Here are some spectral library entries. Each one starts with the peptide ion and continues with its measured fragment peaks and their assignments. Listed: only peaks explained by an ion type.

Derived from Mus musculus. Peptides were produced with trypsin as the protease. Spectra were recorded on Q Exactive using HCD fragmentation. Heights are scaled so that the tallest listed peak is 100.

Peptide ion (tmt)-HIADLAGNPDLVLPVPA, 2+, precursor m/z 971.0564
(110.072;1) (imm(H));
(169.134;10) (int(PV-CO));
(172.072;2) (int(GN));
(183.149;3) (int(LP-CO));
(185.092;2) (int(PD-CO));
(185.165;1) (int(LV-CO));
(187.108;100) (y2);
(197.129;5) (int(PV));
(211.144;7) (int(LP));
(212.103;1) (int(NP));
(213.087;21) (int(PD));
(213.160;1) (int(LV));
(230.170;9) (tag ion);
(243.109;1) (int(AGN));
(286.176;1) (y3);
(310.213;3) (int(VLP));
(326.171;8) (int(PDL));
(327.130;1) (int(NPD));
(339.234;1) (a1);
(367.229;8) (b1);
(383.229;2) (y4);
(384.152;1) (int(GNPD));
(425.239;1) (int(PDLV));
(480.313;5) (b2);
(496.313;1) (y5);
(502.773;1) (b8-NH3++);
(511.286;13) (b8++);
(551.351;3) (b3);
(559.812;2) (b9++);
(608.813;9) (b10-NH3++);
(617.325;12) (b10++);
(666.378;14) (b4);
(779.462;7) (b5);
(850.498;8) (b6);
(907.520;5) (b7);
(1021.564;12) (b8);
(1233.639;1) (b10)
How sure: 99%

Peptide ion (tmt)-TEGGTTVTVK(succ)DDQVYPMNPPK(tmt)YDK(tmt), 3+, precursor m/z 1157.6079
(136.076;9) (imm(Y));
(183.113;12) (int(TV-H2O));
(201.106;13) (int(PM-CO));
(201.124;9) (int(TV));
(229.101;10) (int(PM));
(230.170;69) (tag ion);
(231.061;7) (int(DD));
(244.093;11) (int(DQ));
(331.219;11) (b1);
(343.144;20) (int(PMN));
(344.146;23) (int(K(succ)D));
(359.120;7) (int(DDQ));
(376.276;69) (y1);
(429.234;12) (int(TVK(succ)));
(458.189;8) (int(DDQV));
(459.172;18) (int(K(succ)DD));
(460.261;20) (b2);
(491.303;6) (y2);
(506.316;8) (y4++);
(517.283;6) (b3);
(554.843;19) (y5++);
(574.304;8) (b4);
(587.232;11) (int(K(succ)DDQ));
(594.363;9) (y6-H2O++);
(603.369;100) (y6++);
(647.358;8) (a5);
(651.876;8) (y7-NH3++);
(654.367;12) (y3);
(660.391;13) (y7++);
(675.352;17) (b5);
(758.390;14) (b6-H2O);
(774.438;29) (y9++);
(776.398;30) (b6);
(830.462;23) (int(PPK(tmt)YD));
(847.472;12) (a7);
(855.968;13) (y10++);
(857.459;22) (b7-H2O);
(875.468;56) (b7);
(958.501;18) (b8-H2O);
(976.513;29) (b8);
(1011.622;7) (y4);
(1047.596;8) (a9);
(1048.603;10) (a9 isotope);
(1057.575;24) (b9-H2O);
(1075.586;26) (b9);
(1108.678;19) (y5);
(1205.731;47) (y6);
(1303.689;7) (b10);
(1547.862;12) (y9);
(1548.866;13) (y9 isotope)
How sure: 90%